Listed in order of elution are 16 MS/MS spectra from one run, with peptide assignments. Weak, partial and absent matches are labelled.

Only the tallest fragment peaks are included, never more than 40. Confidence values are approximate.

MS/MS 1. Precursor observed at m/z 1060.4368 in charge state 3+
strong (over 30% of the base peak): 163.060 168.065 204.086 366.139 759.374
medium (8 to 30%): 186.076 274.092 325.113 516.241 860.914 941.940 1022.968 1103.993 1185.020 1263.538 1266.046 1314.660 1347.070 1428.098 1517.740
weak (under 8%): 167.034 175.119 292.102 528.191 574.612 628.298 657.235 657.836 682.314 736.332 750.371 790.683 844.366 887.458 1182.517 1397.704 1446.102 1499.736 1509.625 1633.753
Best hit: EIANATAKPEDR with an N-glycan of about 1865 Da, composition not settled
Certainty: 0.90
Ion assignments: y1 175.119, y4 516.241, y8 887.458, HexNAc-2H2O oxonium 168.065, HexNAc-H2O oxonium 186.076, HexNAc oxonium 204.086, HexHexNAc oxonium 366.139, Hex2HexNAc oxonium 528.191, Y3 3+ 628.298, Y0 2+ 657.836, Y4 3+ 682.314, Y5 3+ 736.332, Y1 2+ 759.374, Y2 2+ 860.914, Y3 2+ 941.940, Y4 2+ 1022.968, Y5 2+ 1103.993, Y0 1314.660, Y1 1517.740

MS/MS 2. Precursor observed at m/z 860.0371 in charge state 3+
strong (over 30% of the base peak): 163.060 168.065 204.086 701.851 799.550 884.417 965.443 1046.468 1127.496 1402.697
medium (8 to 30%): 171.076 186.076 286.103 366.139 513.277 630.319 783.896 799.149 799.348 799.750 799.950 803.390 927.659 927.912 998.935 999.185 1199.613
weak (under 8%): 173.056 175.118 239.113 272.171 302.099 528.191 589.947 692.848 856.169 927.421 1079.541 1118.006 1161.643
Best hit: unknown

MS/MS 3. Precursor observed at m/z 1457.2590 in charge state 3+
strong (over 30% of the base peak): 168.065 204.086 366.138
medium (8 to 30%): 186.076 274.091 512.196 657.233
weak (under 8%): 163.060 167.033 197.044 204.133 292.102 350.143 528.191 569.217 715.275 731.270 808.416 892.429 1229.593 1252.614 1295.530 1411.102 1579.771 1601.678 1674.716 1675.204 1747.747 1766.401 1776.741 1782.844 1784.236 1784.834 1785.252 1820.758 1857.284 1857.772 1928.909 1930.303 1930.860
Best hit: unidentified

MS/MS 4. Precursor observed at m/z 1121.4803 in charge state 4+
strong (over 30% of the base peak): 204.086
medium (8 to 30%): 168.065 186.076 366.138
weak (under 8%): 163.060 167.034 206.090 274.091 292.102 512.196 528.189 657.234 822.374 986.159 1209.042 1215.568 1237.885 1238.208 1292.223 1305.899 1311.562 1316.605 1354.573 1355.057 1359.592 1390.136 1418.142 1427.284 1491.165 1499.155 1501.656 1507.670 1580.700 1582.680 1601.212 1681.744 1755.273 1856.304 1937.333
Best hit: unknown

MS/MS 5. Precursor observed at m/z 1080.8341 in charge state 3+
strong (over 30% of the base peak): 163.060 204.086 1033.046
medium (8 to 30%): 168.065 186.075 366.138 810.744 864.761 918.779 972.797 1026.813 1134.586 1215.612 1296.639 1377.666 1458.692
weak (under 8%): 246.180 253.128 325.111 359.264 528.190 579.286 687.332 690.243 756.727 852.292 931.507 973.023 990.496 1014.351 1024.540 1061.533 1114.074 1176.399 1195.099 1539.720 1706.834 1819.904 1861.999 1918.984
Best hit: YTGTRPSNLAN[+1378.4757]NTILVK
Certainty: 0.90
Mass error: -0.3 ppm
Bond coverage: 5 of 16
Ion assignments: y2 246.180, y3 359.264, b5 579.286, b9 990.496, b10 1061.533, HexNAc-2H2O oxonium 168.065, HexNAc-H2O oxonium 186.075, HexNAc oxonium 204.086, HexHexNAc oxonium 366.138, Hex2HexNAc oxonium 528.190, Y2 3+ 756.727, Y3 3+ 810.744, Y4 3+ 864.761, Y5 3+ 918.779, Y0 2+ 931.507, Y1 2+ 1033.046, Y2 2+ 1134.586, Y3 2+ 1215.612, Y4 2+ 1296.639, Y5 2+ 1377.666, Y0 1861.999

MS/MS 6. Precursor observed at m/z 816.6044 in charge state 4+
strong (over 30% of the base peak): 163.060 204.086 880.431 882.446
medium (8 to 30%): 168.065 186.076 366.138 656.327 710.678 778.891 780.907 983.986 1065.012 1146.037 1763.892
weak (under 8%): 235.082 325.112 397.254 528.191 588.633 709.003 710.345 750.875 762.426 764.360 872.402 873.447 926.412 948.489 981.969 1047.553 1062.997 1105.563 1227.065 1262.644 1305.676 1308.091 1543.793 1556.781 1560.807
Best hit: AN[+1702.5813]LSQVADHLDHIK
Certainty: 0.90
Mass error: +0.5 ppm
Bond coverage: 5 of 13
Ion assignments: y3 397.254, y6 762.426, y8 948.489, y9 1047.553, y11 1262.644, HexNAc-2H2O oxonium 168.065, HexNAc-H2O oxonium 186.076, HexNAc oxonium 204.086, HexHexNAc oxonium 366.138, Hex2HexNAc oxonium 528.191, Y1 3+ 588.633, Y2 3+ 656.327, Y3 3+ 710.345, Y4 3+ 764.360, Y0 2+ 780.907, Y1 2+ 882.446, Y2 2+ 983.986, Y3 2+ 1065.012, Y4 2+ 1146.037, Y5 2+ 1227.065, Y0 1560.807, Y1 1763.892, Y3 3+ isotope 710.678

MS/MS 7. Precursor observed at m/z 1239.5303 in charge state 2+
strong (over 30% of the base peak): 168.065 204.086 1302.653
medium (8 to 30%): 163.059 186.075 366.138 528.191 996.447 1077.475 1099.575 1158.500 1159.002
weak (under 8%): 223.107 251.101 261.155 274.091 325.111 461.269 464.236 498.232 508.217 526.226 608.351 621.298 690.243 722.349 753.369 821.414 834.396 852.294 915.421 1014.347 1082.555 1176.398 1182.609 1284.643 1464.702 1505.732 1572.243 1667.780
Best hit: SYAGFLTVNK, glycosylated (about 1378 Da of glycan, composition uncertain)
Certainty: 0.90
Ion assignments: y2 261.155, y4 461.269, b2 251.101, b5 526.226, b5-H2O 508.217, b6-H2O 621.298, b7-H2O 722.349, b8-H2O 821.414, a2 223.107, a5 498.232, HexNAc-2H2O oxonium 168.065, HexNAc-H2O oxonium 186.075, HexNAc oxonium 204.086, HexHexNAc oxonium 366.138, Hex2HexNAc oxonium 528.191, Y2 2+ 753.369, Y3 2+ 834.396, Y4 2+ 915.421, Y5 2+ 996.447, Y0 1099.575, Y1 1302.653, Y2 1505.732, Y3 1667.780

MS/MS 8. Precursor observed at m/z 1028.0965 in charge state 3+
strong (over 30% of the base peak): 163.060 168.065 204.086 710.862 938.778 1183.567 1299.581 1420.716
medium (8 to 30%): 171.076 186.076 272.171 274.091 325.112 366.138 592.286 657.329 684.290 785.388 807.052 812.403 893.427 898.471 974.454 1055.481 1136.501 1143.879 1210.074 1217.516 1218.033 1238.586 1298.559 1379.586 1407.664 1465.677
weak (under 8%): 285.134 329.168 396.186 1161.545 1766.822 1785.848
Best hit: HFNTSLVFPR with an N-glycan of about 1865 Da, composition not settled
Certainty: 0.90
Ion assignments: y2 272.171, b2 285.134, HexNAc-2H2O oxonium 168.065, HexNAc-H2O oxonium 186.076, HexNAc oxonium 204.086, HexHexNAc oxonium 366.138, Y1 2+ 710.862, Y2 2+ 812.403, Y3 2+ 893.427, Y4 2+ 974.454, Y5 2+ 1055.481, Y1 1420.716, Y3 1785.848

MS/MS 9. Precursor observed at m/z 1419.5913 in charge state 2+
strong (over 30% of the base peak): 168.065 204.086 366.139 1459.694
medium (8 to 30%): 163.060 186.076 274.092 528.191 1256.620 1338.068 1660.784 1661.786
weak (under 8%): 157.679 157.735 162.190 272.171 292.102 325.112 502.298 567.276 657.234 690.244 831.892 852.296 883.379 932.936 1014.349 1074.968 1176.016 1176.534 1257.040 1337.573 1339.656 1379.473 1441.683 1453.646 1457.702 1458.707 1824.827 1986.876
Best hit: DIYTFDGALNK with an N-glycan of about 1582 Da, composition not settled
Certainty: 0.90
Ion assignments: y5 502.298, b8 883.379, HexNAc-2H2O oxonium 168.065, HexNAc-H2O oxonium 186.076, HexNAc oxonium 204.086, HexHexNAc oxonium 366.139, Hex2HexNAc oxonium 528.191, Y2 2+ 831.892, Y5 2+ 1074.968, Y0 1256.620, Y1 1459.694, Y3 1824.827, Y4 1986.876

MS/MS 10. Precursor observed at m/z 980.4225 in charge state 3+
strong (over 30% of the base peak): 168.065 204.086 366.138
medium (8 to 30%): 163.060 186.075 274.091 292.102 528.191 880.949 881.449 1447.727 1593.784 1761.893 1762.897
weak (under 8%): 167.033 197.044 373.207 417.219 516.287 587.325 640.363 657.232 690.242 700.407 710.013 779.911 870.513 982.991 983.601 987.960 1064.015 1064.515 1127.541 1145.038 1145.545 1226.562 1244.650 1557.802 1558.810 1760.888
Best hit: N[+1694.6027]LTFEGPLPEK
Certainty: 0.90
Mass error: -0.7 ppm
Bond coverage: 2 of 10
Ion assignments: y3 373.207, y6 640.363, HexNAc-2H2O oxonium 168.065, HexNAc-H2O oxonium 186.075, HexNAc oxonium 204.086, NeuAc-H2O oxonium 274.091, NeuAc oxonium 292.102, HexHexNAc oxonium 366.138, Hex2HexNAc oxonium 528.191, HexHexNAcNeuAc oxonium 657.232, Y4 2+ 987.960, Y0 1244.650, Y1 1447.727, Y1+Fuc 1593.784

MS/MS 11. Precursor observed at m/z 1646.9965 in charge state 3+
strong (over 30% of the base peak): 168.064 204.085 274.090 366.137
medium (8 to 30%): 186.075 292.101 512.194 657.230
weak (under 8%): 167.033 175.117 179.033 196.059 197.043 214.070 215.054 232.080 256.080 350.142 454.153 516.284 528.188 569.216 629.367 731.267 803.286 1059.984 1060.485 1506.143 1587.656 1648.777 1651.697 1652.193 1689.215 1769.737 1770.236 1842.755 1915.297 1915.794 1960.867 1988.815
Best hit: unidentified

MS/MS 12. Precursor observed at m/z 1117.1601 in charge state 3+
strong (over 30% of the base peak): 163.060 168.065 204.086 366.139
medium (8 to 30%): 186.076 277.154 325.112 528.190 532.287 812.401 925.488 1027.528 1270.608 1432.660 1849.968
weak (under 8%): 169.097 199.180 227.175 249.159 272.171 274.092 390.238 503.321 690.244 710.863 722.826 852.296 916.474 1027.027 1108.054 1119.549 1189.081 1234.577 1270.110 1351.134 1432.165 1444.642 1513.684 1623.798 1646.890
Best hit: LLPAFNTTSGLPYPR plus an N-glycan near 1703 Da; its composition is open
Certainty: 0.90
Ion assignments: y2 272.171, y4 532.287, y13 2+ 710.863, b2 227.175, a2 199.180, HexNAc-2H2O oxonium 168.065, HexNAc-H2O oxonium 186.076, HexNAc oxonium 204.086, HexHexNAc oxonium 366.139, Hex2HexNAc oxonium 528.190, Y1 2+ 925.488, Y2 2+ 1027.027, Y3 2+ 1108.054, Y4 2+ 1189.081, Y5 2+ 1270.110, Y0 1646.890, Y1 1849.968, PA internal 169.097, Y2 2+ isotope 1027.528, Y5 2+ isotope 1270.608

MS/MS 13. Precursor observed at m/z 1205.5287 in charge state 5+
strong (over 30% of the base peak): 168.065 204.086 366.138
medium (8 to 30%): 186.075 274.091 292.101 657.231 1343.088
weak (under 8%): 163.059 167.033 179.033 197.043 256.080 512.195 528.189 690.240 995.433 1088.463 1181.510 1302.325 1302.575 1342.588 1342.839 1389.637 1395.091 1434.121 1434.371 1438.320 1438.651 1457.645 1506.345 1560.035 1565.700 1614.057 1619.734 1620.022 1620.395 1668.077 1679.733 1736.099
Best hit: not identified

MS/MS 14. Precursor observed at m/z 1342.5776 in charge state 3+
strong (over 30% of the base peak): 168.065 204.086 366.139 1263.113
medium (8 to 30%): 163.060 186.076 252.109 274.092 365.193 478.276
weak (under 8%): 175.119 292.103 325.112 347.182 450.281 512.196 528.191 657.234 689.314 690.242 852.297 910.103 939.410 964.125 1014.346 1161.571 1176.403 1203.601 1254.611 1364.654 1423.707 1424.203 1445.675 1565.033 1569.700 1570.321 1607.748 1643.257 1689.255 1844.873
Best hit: HNIIPIFAVTNYSYSYYEK, glycosylated (about 1703 Da of glycan, composition uncertain), taking the precursor as the M+1 isotope peak
Certainty: 0.90
Ion assignments: y5 689.314, y7 939.410, y15 1844.873, b2 252.109, b3 365.193, b4 478.276, b3-H2O 347.182, a4 450.281, HexNAc-2H2O oxonium 168.065, HexNAc-H2O oxonium 186.076, HexNAc oxonium 204.086, HexHexNAc oxonium 366.139, Hex2HexNAc oxonium 528.191, Y2 3+ 910.103, Y3 3+ 964.125, Y0 2+ 1161.571, Y1 2+ 1263.113, Y2 2+ 1364.654, Y3 2+ 1445.675

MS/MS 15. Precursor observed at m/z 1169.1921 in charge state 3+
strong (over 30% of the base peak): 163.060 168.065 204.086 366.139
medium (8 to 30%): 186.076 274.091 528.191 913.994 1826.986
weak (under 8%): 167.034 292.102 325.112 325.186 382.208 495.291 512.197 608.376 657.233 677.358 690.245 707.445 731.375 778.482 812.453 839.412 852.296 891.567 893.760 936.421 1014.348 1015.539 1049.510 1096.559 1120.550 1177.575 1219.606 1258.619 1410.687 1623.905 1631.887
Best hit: NPLGLIVALGENNTAK, glycosylated (about 1882 Da of glycan, composition uncertain)
Certainty: 0.90
Ion assignments: b3 325.186, b4 382.208, b5 495.291, b6 608.376, b7 707.445, b8 778.482, b9 891.567, HexNAc-2H2O oxonium 168.065, HexNAc-H2O oxonium 186.076, HexNAc oxonium 204.086, NeuAc-H2O oxonium 274.091, NeuAc oxonium 292.102, HexHexNAc oxonium 366.139, HexHexNAcFuc oxonium 512.197, Hex2HexNAc oxonium 528.191, HexHexNAcNeuAc oxonium 657.233, Y2 3+ 677.358, Y3 3+ 731.375, Y0 2+ 812.453, Y5 3+ 839.412, Y1 2+ 913.994, Y2 2+ 1015.539, Y3 2+ 1096.559, Y5 2+ 1258.619, Y0 1623.905, Y1 1826.986

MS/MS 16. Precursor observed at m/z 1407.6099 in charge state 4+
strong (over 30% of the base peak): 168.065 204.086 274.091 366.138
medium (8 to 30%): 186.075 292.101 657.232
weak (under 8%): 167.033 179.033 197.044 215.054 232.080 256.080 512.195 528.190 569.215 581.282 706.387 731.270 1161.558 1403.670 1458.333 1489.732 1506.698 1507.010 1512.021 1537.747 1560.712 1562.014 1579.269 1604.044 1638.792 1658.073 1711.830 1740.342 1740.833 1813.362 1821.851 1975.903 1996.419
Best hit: none found

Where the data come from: Proteins digested either in solution (ISD) or by protein aggregation capture (PAC); optional plasma pretreatments coded SMSC and RPR; LC-MS/MS proteomics. Proteolysis: trypsin. Fragmentation | HCD.